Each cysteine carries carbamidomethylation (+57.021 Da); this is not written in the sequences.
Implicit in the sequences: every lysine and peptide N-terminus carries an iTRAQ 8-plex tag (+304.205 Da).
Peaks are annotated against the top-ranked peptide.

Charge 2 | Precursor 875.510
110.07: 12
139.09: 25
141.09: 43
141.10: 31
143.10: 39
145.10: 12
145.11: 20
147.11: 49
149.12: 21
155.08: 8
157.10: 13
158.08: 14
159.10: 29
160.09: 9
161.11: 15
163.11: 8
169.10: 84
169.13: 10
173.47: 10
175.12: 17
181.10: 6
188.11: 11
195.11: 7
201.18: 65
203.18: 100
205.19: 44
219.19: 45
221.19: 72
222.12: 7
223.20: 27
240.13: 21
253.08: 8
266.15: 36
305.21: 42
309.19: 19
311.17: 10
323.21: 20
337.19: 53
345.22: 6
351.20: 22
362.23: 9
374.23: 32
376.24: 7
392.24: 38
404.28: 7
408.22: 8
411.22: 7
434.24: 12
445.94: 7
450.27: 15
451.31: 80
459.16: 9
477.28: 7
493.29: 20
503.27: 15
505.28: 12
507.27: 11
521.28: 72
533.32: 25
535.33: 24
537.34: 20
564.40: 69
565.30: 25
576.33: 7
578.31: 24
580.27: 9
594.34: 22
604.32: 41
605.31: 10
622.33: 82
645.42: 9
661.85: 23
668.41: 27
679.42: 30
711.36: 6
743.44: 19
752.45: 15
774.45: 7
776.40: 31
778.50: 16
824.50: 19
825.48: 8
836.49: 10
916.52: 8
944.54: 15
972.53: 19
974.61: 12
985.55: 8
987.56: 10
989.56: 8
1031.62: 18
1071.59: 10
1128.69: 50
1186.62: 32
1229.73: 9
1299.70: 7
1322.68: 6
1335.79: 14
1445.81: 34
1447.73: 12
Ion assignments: y1+ +K 451.31 | y2+ +L 564.40 | y3+ +D 679.42 | y6+ +PVV 974.61 | y8+ +PG 1128.69 | y9+ +T 1229.73 | b1+ +S 392.24 | b2+ +E 521.28 | b3+ +T 622.33 | b5+ +PG 776.40 | b7+ +PV 972.53 | b8+ +V 1071.59 | b9+ +D 1186.62 | b10+ +L 1299.70 | b2-H2O+ 503.27 | b3-H2O+ 604.32 | a2+ 493.29 | a3+ 594.34 | internal PGPVV 450.27 | cleaved tag 305.21
Putative peptide: SETPGPVVDLK [very strong, 99%]
Mods: only the fixed ones
Elemental formula: C64[13C]14H132N18[15N]2O24
Calculated mass: 1749.0134 Da
Explained intensity: 30%
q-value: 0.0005
Residues the ladder does not order: P4-G5, P6-V7

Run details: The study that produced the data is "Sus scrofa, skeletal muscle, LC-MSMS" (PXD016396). Sample organism: Sus scrofa domesticus. Conditions of this sample: run type: fraction series; strain: Duroc x Landrace x Large White crossbred; material: longissimus dorsi skeletal muscle; multiplexed diets: control (1.31% lysine), lysine deficiency (0.83% lysine), lysine rescue, pooled reference; fraction: 10. Peptides were generated by digestion with trypsin. MS2 spectra: HCD, acquired on Orbitrap Fusion.